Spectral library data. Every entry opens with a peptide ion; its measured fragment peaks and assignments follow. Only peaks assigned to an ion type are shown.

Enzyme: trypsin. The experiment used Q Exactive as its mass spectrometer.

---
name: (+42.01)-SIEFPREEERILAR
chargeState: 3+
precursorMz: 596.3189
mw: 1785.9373
mz: [120.081, 130.050, 158.092, 175.119, 215.139, 225.123, 243.134, 314.715, 372.176, 379.238, 472.323, 472.596, 626.344, 699.878, 764.398, 1002.490, 1030.483]
int: [100, 22, 21, 80, 29, 43, 47, 27, 17, 81, 20, 23, 46, 37, 37, 17, 19]
ion: ["immonium F", "b1", "y1-NH3", "y1", "a2", "b2-H2O", "b2", "y5(2+)", "b3", "y6(2+)", "y4", "y11(3+)", "y10-NH3(2+)", "y11-NH3(2+)", "y12-NH3(2+)", "a8", "b8"]
Est. probability: 0.99

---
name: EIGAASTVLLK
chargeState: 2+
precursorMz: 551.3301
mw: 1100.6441
mz: [129.066, 215.139, 225.122, 260.196, 282.144, 373.280, 660.427, 731.462, 859.519]
int: [13, 100, 12, 11, 26, 10, 17, 44, 39]
ion: ["internal GA", "a2", "b2-H2O", "y2", "b3-H2O", "y3", "y6", "y7", "y9"]
Est. probability: 0.99

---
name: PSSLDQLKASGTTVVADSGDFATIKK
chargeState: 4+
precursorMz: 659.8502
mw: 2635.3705
mz: [120.081, 129.102, 130.086, 147.113, 157.097, 159.076, 171.113, 173.128, 185.092, 201.123, 244.093, 254.114, 260.087, 272.124, 275.208, 385.210, 388.291, 489.340, 500.233, 560.377, 584.304, 628.293, 634.828, 707.447, 741.377, 879.495, 966.525, 1081.552, 1152.590, 1251.654]
int: [44, 100, 13, 18, 30, 13, 14, 17, 34, 21, 16, 22, 14, 16, 35, 14, 14, 28, 37, 26, 18, 19, 58, 32, 33, 30, 42, 46, 46, 20]
ion: ["immonium F", "y1-H2O", "y1-NH3", "y1", "a2", "internal AS", "internal VA", "internal SL-CO", "b2", "internal SL", "internal DQ", "b3-H2O", "internal DSG", "b3", "y2", "b4", "y3", "y4", "b5", "y5", "b12-H2O(2+)", "b6", "b13-H2O(2+)", "y6", "b7", "y8", "y9", "y10", "y11", "y12"]
Est. probability: 0.99

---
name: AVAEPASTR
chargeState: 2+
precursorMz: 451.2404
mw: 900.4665
mz: [143.118, 169.096, 171.113, 173.092, 175.119, 201.087, 242.150, 266.148, 363.199, 434.236, 514.263, 531.289, 642.323, 660.328, 731.368]
int: [36, 2, 32, 4, 3, 8, 10, 10, 5, 9, 10, 100, 3, 13, 70]
ion: ["a2", "internal PA", "b2", "internal AE-CO", "y1", "internal AE", "b3", "y5(2+)", "y3", "y4", "y5-NH3", "y5", "y6-H2O", "y6", "y7"]
Est. probability: 0.99